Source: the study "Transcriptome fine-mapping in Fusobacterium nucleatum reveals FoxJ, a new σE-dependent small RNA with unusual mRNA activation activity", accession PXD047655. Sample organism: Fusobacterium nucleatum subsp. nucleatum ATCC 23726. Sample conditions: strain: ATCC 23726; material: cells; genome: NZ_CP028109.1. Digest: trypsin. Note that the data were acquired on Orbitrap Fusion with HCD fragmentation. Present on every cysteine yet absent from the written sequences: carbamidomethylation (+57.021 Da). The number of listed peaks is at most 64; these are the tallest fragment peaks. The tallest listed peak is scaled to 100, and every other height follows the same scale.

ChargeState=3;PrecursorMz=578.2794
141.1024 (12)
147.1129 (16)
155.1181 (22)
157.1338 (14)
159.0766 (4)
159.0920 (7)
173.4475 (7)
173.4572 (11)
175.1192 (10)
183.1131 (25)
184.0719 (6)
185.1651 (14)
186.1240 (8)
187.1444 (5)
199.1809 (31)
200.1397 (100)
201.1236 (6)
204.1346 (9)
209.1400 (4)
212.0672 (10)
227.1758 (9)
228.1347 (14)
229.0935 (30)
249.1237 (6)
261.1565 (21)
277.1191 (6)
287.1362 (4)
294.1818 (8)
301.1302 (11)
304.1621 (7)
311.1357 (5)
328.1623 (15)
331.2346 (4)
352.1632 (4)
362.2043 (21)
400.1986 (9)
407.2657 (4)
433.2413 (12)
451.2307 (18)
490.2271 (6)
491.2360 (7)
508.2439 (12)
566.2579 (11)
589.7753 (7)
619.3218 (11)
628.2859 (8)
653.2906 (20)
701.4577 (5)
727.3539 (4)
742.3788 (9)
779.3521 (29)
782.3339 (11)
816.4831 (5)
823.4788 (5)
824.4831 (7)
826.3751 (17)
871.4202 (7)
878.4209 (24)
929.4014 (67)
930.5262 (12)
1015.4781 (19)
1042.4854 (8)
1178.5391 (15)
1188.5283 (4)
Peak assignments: 147.11 -> y1 | 204.13 -> y2 | 261.16 -> y3 | 362.20 -> y4 | 433.24 -> y5 | 619.32 -> y6 | 779.35 -> y7 | 878.42 -> y8 | 1015.48 -> y9 | 508.24 -> y9²⁺ | 1178.54 -> y10 | 589.78 -> y10²⁺ | 228.13 -> b2 | 186.12 -> y2-H2O | 200.14 -> a2 | 287.14 -> int(ATGG) | 328.16 -> int(NNV) | 400.20 -> int(VYH) | 159.09 -> immonium W
Potential peptides:
* NINNVYHVCWATGGK [99%]
Formula: C76H113N23O22S | Mass error: +0.7 ppm | Cleavages seen: 11 of 14 | Source protein: Probable D-serine dehydratase (dsdA, Q8RFX6) | Protein positions: 411-425 | Neutral mass: 1731.816 Da | Residues whose order the peaks leave open: N1-I2, N3-V5